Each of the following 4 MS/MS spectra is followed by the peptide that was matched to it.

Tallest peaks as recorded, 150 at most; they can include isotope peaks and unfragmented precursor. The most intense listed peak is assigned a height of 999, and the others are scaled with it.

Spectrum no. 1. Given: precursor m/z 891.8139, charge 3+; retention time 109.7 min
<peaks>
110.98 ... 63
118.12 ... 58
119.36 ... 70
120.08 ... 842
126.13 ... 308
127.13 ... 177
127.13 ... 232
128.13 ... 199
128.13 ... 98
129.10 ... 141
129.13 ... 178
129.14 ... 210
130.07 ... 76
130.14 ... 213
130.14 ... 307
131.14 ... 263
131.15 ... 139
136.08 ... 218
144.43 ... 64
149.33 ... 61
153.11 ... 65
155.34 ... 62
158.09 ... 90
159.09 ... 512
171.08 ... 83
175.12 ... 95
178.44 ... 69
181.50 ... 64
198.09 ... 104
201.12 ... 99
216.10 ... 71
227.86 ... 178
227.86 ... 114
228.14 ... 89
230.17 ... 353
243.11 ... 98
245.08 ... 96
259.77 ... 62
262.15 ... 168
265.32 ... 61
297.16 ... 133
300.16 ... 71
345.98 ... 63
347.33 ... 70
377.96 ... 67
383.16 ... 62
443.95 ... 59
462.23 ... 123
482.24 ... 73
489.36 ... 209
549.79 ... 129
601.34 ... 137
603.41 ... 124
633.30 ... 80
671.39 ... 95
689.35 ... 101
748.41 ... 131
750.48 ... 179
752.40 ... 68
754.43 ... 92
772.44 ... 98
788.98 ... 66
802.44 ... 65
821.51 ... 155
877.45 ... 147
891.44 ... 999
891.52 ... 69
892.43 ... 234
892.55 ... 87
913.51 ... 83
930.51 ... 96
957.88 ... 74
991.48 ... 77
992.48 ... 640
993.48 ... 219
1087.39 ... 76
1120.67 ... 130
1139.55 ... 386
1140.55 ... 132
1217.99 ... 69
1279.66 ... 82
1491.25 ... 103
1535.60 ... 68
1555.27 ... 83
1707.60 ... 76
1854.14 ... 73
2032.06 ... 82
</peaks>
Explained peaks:
mz,ion
120.08,immonium F
126.13,tag reporter
127.13,tag reporter
127.13,tag reporter
128.13,tag reporter
128.13,tag reporter
129.13,tag reporter
129.14,tag reporter
130.14,tag reporter
130.14,tag reporter
131.14,tag reporter
131.15,tag reporter
230.17,intact tag
300.16,internal DIA
462.23,internal FVQS
489.36,y2
601.34,b3
603.41,y3
748.41,b4
750.48,y4
821.51,y5
877.45,b5
992.48,b6
993.48,b6 iso1
1120.67,y8
1139.55,b7
1140.55,b7 iso1
What it could be:
- [TMT6plex]-IEEFEDFVQSVDIAAFNK[TMT6plex]I at M+1 - confident
Modifications: a TMT 6/10/11-plex tag on the N-terminus and a TMT 6/10/11-plex tag on K18 | Elemental formula: C118[13C]8H192N24[15N]2O37 | Intensity explained: 49% | Backbone bonds with an ion: 10 of 18 | Measured neutral mass: 2672.420 Da (M+1 peak)

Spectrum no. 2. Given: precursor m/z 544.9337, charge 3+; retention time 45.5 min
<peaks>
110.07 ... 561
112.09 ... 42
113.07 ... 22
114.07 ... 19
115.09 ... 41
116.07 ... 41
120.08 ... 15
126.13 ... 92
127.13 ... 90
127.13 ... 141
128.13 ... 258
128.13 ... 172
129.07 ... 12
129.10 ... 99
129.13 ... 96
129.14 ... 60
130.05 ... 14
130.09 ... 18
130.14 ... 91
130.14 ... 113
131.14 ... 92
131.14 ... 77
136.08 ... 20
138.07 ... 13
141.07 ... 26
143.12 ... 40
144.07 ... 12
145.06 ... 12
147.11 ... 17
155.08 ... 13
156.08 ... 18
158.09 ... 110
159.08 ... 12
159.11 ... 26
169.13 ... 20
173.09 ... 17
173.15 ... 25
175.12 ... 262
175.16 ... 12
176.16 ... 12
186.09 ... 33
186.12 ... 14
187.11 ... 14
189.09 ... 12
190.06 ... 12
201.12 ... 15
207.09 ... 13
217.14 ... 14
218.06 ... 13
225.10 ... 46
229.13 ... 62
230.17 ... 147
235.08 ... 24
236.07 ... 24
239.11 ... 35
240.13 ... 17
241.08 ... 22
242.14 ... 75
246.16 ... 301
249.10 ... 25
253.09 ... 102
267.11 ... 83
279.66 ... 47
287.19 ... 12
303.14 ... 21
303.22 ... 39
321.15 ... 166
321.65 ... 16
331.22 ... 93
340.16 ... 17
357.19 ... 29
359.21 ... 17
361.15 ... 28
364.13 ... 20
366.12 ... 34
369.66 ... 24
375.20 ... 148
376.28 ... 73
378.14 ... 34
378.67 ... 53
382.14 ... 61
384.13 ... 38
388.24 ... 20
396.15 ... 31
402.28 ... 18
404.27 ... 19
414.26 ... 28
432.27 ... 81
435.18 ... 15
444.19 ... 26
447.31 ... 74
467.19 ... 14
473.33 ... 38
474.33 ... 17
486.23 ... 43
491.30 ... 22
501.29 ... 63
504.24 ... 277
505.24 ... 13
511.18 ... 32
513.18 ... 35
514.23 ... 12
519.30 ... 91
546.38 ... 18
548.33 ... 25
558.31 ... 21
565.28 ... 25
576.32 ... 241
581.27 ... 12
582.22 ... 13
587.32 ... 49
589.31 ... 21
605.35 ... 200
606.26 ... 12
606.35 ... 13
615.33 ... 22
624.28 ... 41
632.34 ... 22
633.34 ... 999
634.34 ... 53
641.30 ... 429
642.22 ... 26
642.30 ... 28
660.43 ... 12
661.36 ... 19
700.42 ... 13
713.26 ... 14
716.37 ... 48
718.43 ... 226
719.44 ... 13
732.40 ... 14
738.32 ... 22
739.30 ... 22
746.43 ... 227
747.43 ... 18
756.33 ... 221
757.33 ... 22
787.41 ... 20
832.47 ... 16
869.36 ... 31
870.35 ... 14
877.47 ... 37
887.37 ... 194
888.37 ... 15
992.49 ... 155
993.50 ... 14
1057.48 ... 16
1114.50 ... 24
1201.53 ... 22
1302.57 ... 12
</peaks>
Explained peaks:
mz,ion
110.07,immonium H
112.09,immonium R-NH3
126.13,tag reporter
127.13,tag reporter
127.13,tag reporter
128.13,tag reporter
128.13,tag reporter
129.13,tag reporter
129.14,tag reporter
130.14,tag reporter
130.14,tag reporter
131.14,tag reporter
131.14,tag reporter
145.06,internal SG
158.09,y1-NH3
175.12,y1
189.09,internal TS
225.10,internal DH-CO
229.13,y2-NH3
230.17,intact tag
239.11,internal HE-CO
246.16,y2
249.10,internal HE-H2O
253.09,internal DH
267.11,internal HE
303.22,a1
321.15,y5++
321.65,y5++ iso1
331.22,b1
357.19,y3-H2O
364.13,internal DHE-H2O
369.66,y6-H2O++
375.20,y3
378.14,internal HEE-H2O
378.67,y6++
382.14,internal DHE
384.13,internal MDH
396.15,internal HEE
404.27,a2
414.26,b2-H2O
432.27,b2
435.18,y7-H2O++
444.19,y7++
467.19,internal HEEA
486.23,y4-H2O
491.30,a3
501.29,b3-H2O
504.24,y4
505.24,y4 iso1
511.18,internal DHEE
513.18,internal MDHE
519.30,b3
548.33,a4
558.31,b4-H2O
565.28,b9++
576.32,b4
605.35,a5
606.35,a5 iso1
615.33,b5-H2O
624.28,y5-NH3
633.34,b5
634.34,b5 iso1
641.30,y5
642.30,y5 iso1
718.43,a6
719.44,a6 iso1
738.32,y6-H2O
739.30,y6-NH3
746.43,b6
747.43,b6 iso1
756.33,y6
757.33,y6 iso1
869.36,y7-H2O
870.35,y7-NH3
877.47,b7
887.37,y7
888.37,y7 iso1
992.49,b8
993.50,b8 iso1
1057.48,y9
1114.50,y10
1201.53,y11
1302.57,y12
What it could be:
- [TMT6plex]-TTSGGIMDHEEAR - confident
Modifications: a TMT 6/10/11-plex tag on the N-terminus | Elemental formula: C63[13C]4H110N19[15N]O25S | Error: +1.0 ppm | Intensity explained: 83% | Backbone bonds with an ion: 12 of 12 | Measured neutral mass: 1631.779 Da | Termini: one end was not made by the enzyme

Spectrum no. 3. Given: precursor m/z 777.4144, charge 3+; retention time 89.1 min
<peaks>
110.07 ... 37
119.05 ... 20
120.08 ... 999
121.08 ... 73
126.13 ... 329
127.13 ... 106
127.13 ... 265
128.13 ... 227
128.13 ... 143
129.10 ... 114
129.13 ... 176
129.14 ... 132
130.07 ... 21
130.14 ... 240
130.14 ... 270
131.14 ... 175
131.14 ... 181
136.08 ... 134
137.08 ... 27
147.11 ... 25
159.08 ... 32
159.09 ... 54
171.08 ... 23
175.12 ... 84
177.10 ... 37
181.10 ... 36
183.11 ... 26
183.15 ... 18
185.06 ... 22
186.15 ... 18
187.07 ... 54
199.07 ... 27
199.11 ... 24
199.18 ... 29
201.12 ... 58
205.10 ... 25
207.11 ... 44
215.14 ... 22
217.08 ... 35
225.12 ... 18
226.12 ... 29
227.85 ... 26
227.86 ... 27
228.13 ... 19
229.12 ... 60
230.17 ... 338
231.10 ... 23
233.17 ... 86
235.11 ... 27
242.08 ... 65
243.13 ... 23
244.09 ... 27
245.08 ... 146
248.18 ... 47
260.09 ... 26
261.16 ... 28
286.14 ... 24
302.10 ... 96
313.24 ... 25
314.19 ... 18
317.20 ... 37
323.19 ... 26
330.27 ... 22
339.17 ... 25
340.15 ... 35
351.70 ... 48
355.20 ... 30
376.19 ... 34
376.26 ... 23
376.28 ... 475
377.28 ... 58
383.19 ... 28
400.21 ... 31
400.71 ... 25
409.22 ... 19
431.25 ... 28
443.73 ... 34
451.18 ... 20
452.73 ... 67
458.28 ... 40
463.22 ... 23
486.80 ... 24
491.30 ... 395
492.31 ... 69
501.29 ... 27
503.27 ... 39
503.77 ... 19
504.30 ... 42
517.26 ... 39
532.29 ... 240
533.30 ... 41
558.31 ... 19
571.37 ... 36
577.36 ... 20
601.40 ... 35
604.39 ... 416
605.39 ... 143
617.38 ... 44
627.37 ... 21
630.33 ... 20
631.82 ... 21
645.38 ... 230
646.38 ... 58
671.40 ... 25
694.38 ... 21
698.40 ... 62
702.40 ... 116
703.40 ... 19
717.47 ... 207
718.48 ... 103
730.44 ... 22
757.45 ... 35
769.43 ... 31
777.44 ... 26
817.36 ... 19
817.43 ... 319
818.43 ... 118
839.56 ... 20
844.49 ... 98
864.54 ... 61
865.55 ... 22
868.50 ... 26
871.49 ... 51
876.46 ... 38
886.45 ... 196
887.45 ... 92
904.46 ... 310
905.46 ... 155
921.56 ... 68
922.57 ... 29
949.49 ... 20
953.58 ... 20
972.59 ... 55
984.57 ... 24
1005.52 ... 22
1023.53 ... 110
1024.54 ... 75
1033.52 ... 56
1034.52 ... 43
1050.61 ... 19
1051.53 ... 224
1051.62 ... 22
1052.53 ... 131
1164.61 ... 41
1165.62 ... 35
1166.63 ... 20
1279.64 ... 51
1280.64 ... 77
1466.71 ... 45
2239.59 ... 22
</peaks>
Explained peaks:
mz,ion
120.08,immonium F
121.08,immonium F iso1
126.13,tag reporter
127.13,tag reporter
127.13,tag reporter
128.13,tag reporter
128.13,tag reporter
129.13,tag reporter
129.14,tag reporter
130.14,tag reporter
130.14,tag reporter
131.14,tag reporter
131.14,tag reporter
159.08,internal GT
177.10,internal GF-CO
187.07,internal EG
201.12,internal LD-CO
205.10,internal GF
207.11,internal SF-CO
215.14,internal TL
217.08,internal DE-CO
229.12,internal LD
230.17,intact tag
233.17,internal FL-CO
235.11,internal SF
242.08,internal GDS-H2O
245.08,internal DE
260.09,internal GDS
261.16,internal FL
286.14,internal LGD
302.10,internal DEG
317.20,b1
376.19,internal FLD
376.28,y1
377.28,y1 iso1
431.25,b3
463.22,internal DSFL
491.30,y2
492.31,y2 iso1
504.30,a4
532.29,b4
533.30,b4 iso1
604.39,y3
605.39,y3 iso1
617.38,a5
627.37,b5-H2O
645.38,b5
646.38,b5 iso1
702.40,b6
703.40,b6 iso1
717.47,y4
718.48,y4 iso1
817.43,b7
818.43,b7 iso1
864.54,y5
865.55,y5 iso1
876.46,a8
886.45,b8-H2O
887.45,b8-H2O iso1
904.46,b8
905.46,b8 iso1
921.56,y6
922.57,y6 iso1
1023.53,a9
1024.54,a9 iso1
1033.52,b9-H2O
1034.52,b9-H2O iso1
1050.61,y7
1051.53,b9
1051.62,y7 iso1
1052.53,b9 iso1
1164.61,b10
1165.62,b10 iso1
1166.63,b10 iso2
1279.64,b11
1280.64,b11 iso1
What it could be:
- [TMT6plex]-SGGTLGDSFLDEGFLLDK[TMT6plex] at M+1 - confident
Modifications: a TMT 6/10/11-plex tag on the N-terminus and a TMT 6/10/11-plex tag on K18 | Elemental formula: C99[13C]8H167N21[15N]2O34 | Intensity explained: 80% | Backbone bonds with an ion: 16 of 17 | Measured neutral mass: 2329.221 Da (M+1 peak)

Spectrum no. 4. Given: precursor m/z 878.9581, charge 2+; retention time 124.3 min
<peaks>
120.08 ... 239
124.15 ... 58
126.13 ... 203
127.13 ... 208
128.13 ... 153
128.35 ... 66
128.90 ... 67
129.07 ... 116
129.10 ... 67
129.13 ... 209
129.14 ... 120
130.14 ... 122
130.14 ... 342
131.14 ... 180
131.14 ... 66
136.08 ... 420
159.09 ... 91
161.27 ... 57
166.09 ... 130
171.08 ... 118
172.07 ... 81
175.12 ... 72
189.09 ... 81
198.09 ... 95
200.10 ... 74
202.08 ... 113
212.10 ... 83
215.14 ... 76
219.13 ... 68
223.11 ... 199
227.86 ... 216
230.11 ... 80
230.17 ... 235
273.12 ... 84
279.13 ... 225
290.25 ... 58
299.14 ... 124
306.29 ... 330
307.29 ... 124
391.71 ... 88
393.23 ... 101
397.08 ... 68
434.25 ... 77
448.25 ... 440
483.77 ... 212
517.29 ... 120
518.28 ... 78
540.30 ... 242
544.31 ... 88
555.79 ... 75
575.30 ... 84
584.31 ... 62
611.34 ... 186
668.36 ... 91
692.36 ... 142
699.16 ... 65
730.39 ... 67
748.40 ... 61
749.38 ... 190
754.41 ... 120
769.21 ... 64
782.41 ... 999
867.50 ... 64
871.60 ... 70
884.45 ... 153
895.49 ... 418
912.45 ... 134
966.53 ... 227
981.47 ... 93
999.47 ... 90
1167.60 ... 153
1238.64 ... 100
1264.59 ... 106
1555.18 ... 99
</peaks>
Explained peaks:
mz,ion
120.08,immonium F
126.13,tag reporter
127.13,tag reporter
128.13,tag reporter
129.07,internal AG
129.13,tag reporter
129.14,tag reporter
130.14,tag reporter
130.14,tag reporter
131.14,tag reporter
131.14,tag reporter
136.08,immonium Y
171.08,internal TS-H2O
172.07,internal GN
189.09,internal TS
200.10,internal GAA
202.08,internal SGG
212.10,internal GAT-H2O
219.13,y2
230.11,internal GAT
230.17,intact tag
273.12,internal ASGG
393.23,b1
540.30,b2
611.34,b3
668.36,b4
754.41,a5
782.41,b5
867.50,a6
895.49,b6
966.53,b7
1167.60,b10
1238.64,b11
What it could be:
- [TMT6plex]-YFAGNLASGGAAGATSL - confident
Modifications: a TMT 6/10/11-plex tag on the N-terminus | Elemental formula: C75[13C]4H122N19[15N]O25 | Error: +1.2 ppm | Intensity explained: 56% | Backbone bonds with an ion: 10 of 16 | Measured neutral mass: 1755.902 Da | Termini: one end was not made by the enzyme

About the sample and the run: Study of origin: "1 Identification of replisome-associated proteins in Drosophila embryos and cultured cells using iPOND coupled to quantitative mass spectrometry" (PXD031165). organism=Drosophila melanogaster. Recorded for this sample: extract: iPOND streptavidin pull-down of EdU-labelled nascent chromatin; multiplexed conditions: EdU pulse and thymidine chase replicates. The digestion used trypsin. Fragment ions were generated by HCD.